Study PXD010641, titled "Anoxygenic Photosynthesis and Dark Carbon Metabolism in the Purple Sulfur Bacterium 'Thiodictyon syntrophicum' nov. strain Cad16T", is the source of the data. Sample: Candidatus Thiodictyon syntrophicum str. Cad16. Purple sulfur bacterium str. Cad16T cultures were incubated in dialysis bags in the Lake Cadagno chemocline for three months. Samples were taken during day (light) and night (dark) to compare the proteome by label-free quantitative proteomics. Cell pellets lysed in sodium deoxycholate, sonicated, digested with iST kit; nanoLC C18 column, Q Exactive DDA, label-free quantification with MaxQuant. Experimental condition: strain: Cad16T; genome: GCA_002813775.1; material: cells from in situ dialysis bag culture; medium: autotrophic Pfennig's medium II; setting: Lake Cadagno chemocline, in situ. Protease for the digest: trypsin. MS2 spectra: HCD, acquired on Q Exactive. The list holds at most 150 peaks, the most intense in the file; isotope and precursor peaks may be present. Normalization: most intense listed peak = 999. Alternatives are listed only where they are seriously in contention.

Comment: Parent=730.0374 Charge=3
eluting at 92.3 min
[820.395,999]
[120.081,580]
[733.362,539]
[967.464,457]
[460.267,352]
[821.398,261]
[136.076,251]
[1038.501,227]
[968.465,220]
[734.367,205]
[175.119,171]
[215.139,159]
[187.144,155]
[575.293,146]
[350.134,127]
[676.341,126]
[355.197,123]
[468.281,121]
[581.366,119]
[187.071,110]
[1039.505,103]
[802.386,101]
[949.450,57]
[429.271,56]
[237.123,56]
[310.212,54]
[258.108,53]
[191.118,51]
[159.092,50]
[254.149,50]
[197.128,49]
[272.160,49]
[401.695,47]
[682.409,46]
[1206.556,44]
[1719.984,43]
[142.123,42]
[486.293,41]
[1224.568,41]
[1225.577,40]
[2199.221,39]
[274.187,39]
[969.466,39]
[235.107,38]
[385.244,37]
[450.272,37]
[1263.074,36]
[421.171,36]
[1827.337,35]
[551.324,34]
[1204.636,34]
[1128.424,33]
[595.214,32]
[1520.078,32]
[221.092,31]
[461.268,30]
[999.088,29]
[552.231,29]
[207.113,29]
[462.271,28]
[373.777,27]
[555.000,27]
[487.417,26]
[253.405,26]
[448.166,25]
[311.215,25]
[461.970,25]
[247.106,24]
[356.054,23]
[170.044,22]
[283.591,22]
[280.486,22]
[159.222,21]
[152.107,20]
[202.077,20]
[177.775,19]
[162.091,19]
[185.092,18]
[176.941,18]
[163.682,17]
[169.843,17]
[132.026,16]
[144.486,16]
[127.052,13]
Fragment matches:
imm. F 120.081
imm. Y 136.076
imm. W 159.092
y1 175.119
int GE 187.071
a2 187.144
b2-H2O 197.128
int FS-CO 207.113
b2 215.139
int YG 221.092
int FS 235.107
int LTG-H2O 254.149
int GEA 258.108
int LTG 272.160
y2 274.187
b3-H2O 310.212
b3-H2O 13C 311.215
int YGE 350.134
int LTGL 385.244
y7-H2O++ 401.695
int YGEA 421.171
b4 429.271
y3 460.267
y3 13C 461.268
b5-H2O 468.281
b5 486.293
y4 575.293
b6-H2O 581.366
y5 676.341
b7-H2O 682.409
y6 733.362
y6 13C 734.367
y7-H2O 802.386
y7 820.395
y7 13C 821.398
y8-H2O 949.450
y8 967.464
y8 13C 968.465
y8 13C2 969.466
y9 1038.501
y9 13C 1039.505
y11-H2O 1206.556
y11 1224.568
y11 13C 1225.577
Leading candidate: LTLTGLTTYGEAFSGTDWVR 99%
PTMs: none
Monoisotopic mass: 2187.0848 Da
Matched intensity: 84%
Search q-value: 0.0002
Taxon: Candidatus Thiodictyon
Residues whose order the peaks leave open: L1-T2, L3-T4, L6-Y9, G10-E11